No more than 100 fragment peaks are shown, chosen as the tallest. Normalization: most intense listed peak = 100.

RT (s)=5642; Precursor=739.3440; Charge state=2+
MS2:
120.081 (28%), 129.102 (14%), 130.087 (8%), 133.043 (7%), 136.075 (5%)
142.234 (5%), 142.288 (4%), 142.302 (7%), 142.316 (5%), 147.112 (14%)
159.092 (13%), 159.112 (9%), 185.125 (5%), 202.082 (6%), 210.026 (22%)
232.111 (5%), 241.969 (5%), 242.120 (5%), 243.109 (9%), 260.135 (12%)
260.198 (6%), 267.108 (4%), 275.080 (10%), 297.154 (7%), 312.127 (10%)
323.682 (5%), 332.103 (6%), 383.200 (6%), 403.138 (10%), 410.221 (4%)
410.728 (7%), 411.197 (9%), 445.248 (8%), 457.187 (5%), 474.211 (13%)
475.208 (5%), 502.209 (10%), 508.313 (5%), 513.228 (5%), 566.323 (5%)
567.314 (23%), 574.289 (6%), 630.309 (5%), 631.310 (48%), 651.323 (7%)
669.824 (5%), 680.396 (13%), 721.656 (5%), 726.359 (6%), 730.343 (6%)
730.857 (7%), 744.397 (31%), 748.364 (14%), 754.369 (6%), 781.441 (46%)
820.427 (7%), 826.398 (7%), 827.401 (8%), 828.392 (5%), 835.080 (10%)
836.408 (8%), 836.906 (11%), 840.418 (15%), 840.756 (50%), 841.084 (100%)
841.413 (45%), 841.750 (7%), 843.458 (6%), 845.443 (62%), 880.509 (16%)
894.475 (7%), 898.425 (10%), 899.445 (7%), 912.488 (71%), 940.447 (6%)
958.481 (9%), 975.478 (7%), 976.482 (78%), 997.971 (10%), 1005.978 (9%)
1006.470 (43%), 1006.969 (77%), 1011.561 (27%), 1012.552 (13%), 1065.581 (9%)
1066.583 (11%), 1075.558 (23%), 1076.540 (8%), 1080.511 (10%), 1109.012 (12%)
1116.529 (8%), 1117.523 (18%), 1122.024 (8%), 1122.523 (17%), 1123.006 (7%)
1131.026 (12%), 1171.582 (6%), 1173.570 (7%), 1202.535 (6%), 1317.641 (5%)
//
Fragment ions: y8 976.482; y8-CH4SO 912.488; y7 845.443; y5 631.310; y7-CH4SO 781.441; y6 744.397; y9 1075.558; y5-CH4SO 567.314; a6 474.211; y6-CH4SO 680.396; b5 403.138; internal-GGC(cam) 275.080; b6 502.209; b4 243.109; y8-H2O 958.481; y3 445.248; imm. C(cam) 133.043; precursor-H2O++ 730.343; y10-CH4SO 1171.582; y4 574.289; internal-GGGC(cam) 332.103; y1 185.125
Possible peptides: {"AGGGC(cam)VMTIGEM(ox)LR(+10)": "secure"}
Modifications: carbamidomethylation on C5, oxidation on M12 and a heavy SILAC label on R14 | Calculated monoisotopic mass: 1476.6763 Da | Explained intensity: 34% | Backbone bonds with an ion: 9 of 13 | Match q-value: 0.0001 | Protein match: Pre-mRNA-splicing factor 38B (PRPF38B, Q5VTL8) | Observed mass: 1476.673 Da

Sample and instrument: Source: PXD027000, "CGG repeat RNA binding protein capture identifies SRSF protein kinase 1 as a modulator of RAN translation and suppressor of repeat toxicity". Source species: Homo sapiens. Recorded for this sample: strain: HEK293T; material: cells; extract: FLAG pull-down of PP7-tagged RNA. Proteolysis was carried out with trypsin. MS/MS on Orbitrap Fusion, fragmentation by HCD.